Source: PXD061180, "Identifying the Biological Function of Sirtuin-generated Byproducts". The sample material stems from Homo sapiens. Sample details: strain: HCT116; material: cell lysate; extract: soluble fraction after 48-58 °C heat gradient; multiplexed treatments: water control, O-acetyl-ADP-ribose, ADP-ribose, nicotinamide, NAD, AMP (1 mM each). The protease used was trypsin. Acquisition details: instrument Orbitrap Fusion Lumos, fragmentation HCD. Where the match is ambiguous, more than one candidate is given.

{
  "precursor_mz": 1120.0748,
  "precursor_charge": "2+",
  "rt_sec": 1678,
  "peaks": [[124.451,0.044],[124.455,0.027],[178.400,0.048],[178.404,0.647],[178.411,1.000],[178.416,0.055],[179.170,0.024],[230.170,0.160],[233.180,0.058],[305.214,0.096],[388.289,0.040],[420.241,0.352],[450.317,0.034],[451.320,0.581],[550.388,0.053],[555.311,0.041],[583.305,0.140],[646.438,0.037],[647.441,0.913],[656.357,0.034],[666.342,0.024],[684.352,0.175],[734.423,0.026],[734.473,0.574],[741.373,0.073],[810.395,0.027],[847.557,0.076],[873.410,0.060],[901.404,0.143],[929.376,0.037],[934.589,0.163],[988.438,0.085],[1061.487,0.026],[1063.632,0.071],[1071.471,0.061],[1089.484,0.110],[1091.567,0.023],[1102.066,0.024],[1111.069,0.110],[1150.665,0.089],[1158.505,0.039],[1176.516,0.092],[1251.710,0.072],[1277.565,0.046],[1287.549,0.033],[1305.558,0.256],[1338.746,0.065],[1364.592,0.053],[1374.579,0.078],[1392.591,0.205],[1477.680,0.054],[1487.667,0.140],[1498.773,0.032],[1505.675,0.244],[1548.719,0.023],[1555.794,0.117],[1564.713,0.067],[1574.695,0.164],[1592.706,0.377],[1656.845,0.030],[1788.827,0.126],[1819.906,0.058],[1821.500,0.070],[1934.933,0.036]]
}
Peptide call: [TMTpro]-DYTGC[Carbamidomethyl]STSESLSPVK[TMTpro]
Match confidence: very strong
Other contenders: none
Modified residues: a TMTpro tag on the N-terminus, carbamidomethylation on C5 and a TMTpro tag on K15
Backbone bonds with an ion: 14 of 14
Protein match: Myelin protein zero-like protein 1 (MPZL1, O95297)
Protein's organism: Homo sapiens
Residues the ladder does not order: none
Annotated peaks:
whole tag 305.214
b1 420.241
y1 451.320
y2 550.388
a2 555.311
b2 583.305
y3 647.441
a3 656.357
b3-H2O 666.342
b3 684.352
y4 734.473
b4 741.373
y5 847.557
a5 873.410
b5 901.404
y6 934.589
b6 988.438
a7 1061.487
y7 1063.632
b7-H2O 1071.471
b7 1089.484
precursor-H2O++ 1111.069
y8 1150.665
b8-H2O 1158.505
b8 1176.516
y9 1251.710
a9 1277.565
b9-H2O 1287.549
b9 1305.558
y10 1338.746
a10 1364.592
b10-H2O 1374.579
b10 1392.591
a11 1477.680
b11-H2O 1487.667
y11 1498.773
b11 1505.675
y12 1555.794
a12 1564.713
b12-H2O 1574.695
b12 1592.706
y13 1656.845
b14 1788.827
y14 1819.906